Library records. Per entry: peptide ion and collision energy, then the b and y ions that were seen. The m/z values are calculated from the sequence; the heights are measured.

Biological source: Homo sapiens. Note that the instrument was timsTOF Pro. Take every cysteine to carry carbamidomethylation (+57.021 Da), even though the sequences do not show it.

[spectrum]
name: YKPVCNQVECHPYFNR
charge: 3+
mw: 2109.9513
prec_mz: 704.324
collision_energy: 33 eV
                   mz    Relative intensity            annotation
=================================================================
              289.162                   254                    y2
              292.166                   644                    b2
              300.150                   193                  y4^2
              348.677                   173                  y5^2
              417.206                   153                  y6^2
              436.230                    95                    y3
              445.713                    64                  b7^2
              488.287                   186                    b4
              497.222                   190                  y7^2
              561.743                   203                  y8^2
              599.294                   319                    y4
              611.277                   268                  y9^2
              648.317                   197                    b5
              675.306                   176                 y10^2
              696.346                  1000                    y5
              708.313                   132                 b11^2
              732.328                   132                 y11^2
              812.343                   336                 y12^2
              833.405                   159                    y6
              861.877                   122                 y13^2
              890.419                    78                    b7
              910.404                   705                 y14^2
              911.906                   349                 b14^2
              974.451                    31                 y15^2
              989.487                   139                    b8
              993.436                   129                    y7
             1118.530                    61                    b9
             1122.479                   183                    y8
             1221.547                   146                    y9
             1278.561                    75                   b10
             1349.606                    37                   y10
             1415.620                    71                   b11
             1463.648                   163                   y11
             1623.679                   119                   y12

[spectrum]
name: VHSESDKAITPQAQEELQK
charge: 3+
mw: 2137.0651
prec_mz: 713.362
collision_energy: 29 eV
                   mz    Relative intensity            annotation
=================================================================
              324.167                   620                    b3
              534.770                  1000                 b10^2
              535.777                   507                  y9^2
              586.301                   268                 y10^2
              646.341                   296                    y5
              682.844                   479                 b13^2
              774.399                   662                    y6
              783.363                   268                    b7
              811.394                   408                 b15^2
              843.439                   324                 y15^2
              845.436                   521                    y7
              951.476                   901                 y17^2
              967.484                   127                    b9
             1068.532                   479                   b10
             1070.548                   169                    y9

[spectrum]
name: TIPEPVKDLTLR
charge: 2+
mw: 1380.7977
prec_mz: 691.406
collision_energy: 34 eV
                   mz    Relative intensity            annotation
=================================================================
              502.335                   204                    y4
              617.362                   521                    y5
              745.457                  1000                    y6
              844.525                   194                    y7
              941.578                   561                    y8
             1070.620                    92                    y9
             1167.673                   582                   y10

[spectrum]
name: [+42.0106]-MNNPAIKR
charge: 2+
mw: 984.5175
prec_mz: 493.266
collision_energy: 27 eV
                   mz    Relative intensity            annotation
=================================================================
              288.101                   223                    b2
              303.214                   422                    y2
              402.144                   355                    b3
              416.298                   336                    y3
              487.335                   351                    y4
              499.197                   190                    b4
              570.234                   175                    b5
              584.388                  1000                    y5
              698.431                   351                    y6
              812.474                   137                    y7

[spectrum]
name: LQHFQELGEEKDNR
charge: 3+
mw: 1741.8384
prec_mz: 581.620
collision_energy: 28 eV
                   mz    Relative intensity            annotation
=================================================================
              379.209                   964                    b3
              404.189                   891                    y3
              532.284                   582                    y4
              545.262                   636                  y9^2
              661.326                   636                    y5
              751.355                  1000                 y12^2
              783.378                   218                    b6
              847.390                   164                    y7
             1089.517                   436                    y9
             1211.569                   764                   b10

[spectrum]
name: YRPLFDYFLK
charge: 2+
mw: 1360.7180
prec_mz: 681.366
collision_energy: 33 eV
                   mz    Relative intensity            annotation
=================================================================
              260.197                   244                    y2
              320.172                   656                    b2
              407.265                   811                    y3
              530.309                   467                    b4
              570.329                  1000                    y4
              677.377                   244                    b5
              792.404                   656                    b6
              832.424                   111                    y6
              955.467                   600                    b7
             1042.561                   700                    y8
             1102.536                   556                    b8
             1215.620                   233                    b9

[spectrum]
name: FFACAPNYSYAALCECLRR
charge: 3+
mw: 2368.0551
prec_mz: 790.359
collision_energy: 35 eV
                   mz    Relative intensity            annotation
=================================================================
              295.144                   753                    b2
              366.181                   247                    b3
              367.192                   438                  y5^2
              526.212                   506                    b4
              597.249                   517                    b5
              838.388                   472                 y13^2
              886.914                   787                 y14^2
              922.433                  1000                 y15^2
              971.408                   820                    b8
             1002.448                   371                 y16^2
             1006.492                   101                    y7
             1037.966                   674                 y17^2
             1221.503                   652                   b10

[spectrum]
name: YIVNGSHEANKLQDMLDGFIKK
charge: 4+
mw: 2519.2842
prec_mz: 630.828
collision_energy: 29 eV
                   mz    Relative intensity            annotation
=================================================================
              592.382                   252                    y5
              718.403                   708                 y12^2
              943.993                   447                 y16^2
              971.458                   583                    b9
              987.509                   437                 y17^2
             1066.560                   379                    y9
             1073.042                  1000                 y19^2
             1194.619                    97                   y10
             1213.596                   379                   b11
             1454.739                   204                   b13

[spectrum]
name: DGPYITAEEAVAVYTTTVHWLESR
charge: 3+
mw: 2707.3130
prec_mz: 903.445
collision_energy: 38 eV
                   mz    Relative intensity            annotation
=================================================================
              262.151                   255                    y2
              270.108                    64                    b3
              433.172                   149                    b4
              504.278                   312                    y4
              546.256                  1000                    b5
              615.317                   596                 y10^2
              647.304                   291                    b6
              690.357                   617                    y5
              696.849                   206                 y11^2
              718.341                   411                    b7
              746.383                   241                 y12^2
              781.902                   305                 y13^2
              827.416                   142                    y6
              831.436                   305                 y14^2
              847.383                    64                    b8
              926.484                   177                    y7
              931.476                   333                 y16^2
              976.426                    64                    b9
              995.997                   333                 y17^2
             1027.532                   291                    y8
             1031.516                   511                 y18^2
             1047.463                   248                   b10
             1082.039                   809                 y19^2
             1138.582                   220                 y20^2
             1146.531                   142                   b11
             1217.568                    64                   b12
             1229.627                    64                   y10
             1268.640                   404                 y22^2
             1316.637                   142                   b13
             1392.691                    64                   y11
             1491.759                   163                   y12
             1562.796                   142                   y13

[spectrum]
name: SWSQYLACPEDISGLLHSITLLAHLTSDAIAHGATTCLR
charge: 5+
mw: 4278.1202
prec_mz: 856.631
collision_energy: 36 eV
                   mz    Relative intensity            annotation
=================================================================
              274.119                  1000                    b2
              361.151                   178                    b3
              361.187                   436                  y6^2
              489.209                   495                    b4
              585.806                   465                 y11^2
              650.329                   228                    y5
              652.273                   594                    b5
              721.366                   366                    y6
              737.359                   802                 y14^2
              778.388                   406                    y7
              793.901                   604                 y15^2
              836.394                   178                    b7
              862.431                   901                 y16^2
              915.447                    99                    y8
             1079.517                   733                 b19^2
             1186.583                   366                 b21^2
             1372.664                    99                   y13
             1594.684                    89                   b14